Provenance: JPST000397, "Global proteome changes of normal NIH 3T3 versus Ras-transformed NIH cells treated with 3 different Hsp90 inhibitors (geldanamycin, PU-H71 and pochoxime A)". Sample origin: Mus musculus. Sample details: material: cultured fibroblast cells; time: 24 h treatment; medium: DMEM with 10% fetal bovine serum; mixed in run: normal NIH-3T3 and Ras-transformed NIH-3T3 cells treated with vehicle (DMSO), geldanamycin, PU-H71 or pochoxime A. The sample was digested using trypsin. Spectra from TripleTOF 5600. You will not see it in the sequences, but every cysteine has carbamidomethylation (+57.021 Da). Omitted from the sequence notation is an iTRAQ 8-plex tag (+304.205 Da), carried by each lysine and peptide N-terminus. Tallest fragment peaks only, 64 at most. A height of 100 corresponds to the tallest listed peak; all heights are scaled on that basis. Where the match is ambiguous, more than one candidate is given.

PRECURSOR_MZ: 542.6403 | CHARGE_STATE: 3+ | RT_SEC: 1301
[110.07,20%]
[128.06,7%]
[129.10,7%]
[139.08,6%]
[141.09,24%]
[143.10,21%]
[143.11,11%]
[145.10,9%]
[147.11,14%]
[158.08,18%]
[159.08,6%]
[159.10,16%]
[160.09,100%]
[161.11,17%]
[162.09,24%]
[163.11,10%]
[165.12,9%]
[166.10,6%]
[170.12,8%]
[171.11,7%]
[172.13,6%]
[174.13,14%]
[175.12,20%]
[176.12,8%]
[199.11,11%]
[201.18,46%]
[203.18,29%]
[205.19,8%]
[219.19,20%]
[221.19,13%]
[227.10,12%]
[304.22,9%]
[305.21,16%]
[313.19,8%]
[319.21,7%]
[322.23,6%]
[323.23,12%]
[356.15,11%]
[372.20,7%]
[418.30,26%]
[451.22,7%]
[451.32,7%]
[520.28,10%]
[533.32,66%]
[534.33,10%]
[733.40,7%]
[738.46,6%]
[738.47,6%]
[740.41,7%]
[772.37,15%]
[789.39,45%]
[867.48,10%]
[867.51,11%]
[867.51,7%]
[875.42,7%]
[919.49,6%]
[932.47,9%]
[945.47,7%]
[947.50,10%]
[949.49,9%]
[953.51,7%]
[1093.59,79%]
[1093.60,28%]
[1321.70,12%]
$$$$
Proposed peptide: LDPEEMKR (very high)
Mods: only the fixed ones; Molecular formula: C56[13C]14H120N18[15N]2O21S; Explained intensity: 16%; Protein: Mitochondrial import receptor subunit TOM5 homolog (Tomm5, B1AXP6); Position in protein: 11-18; Observed mass: 1624.899 Da; Order not fixed by the main ion series: P3-E4
Interpreted peaks:
175.12: y(1)
304.22: y(2)^2
738.46: y(3)
867.51: y(4)
1093.60: y(6)
418.30: b(1)
533.32: b(2)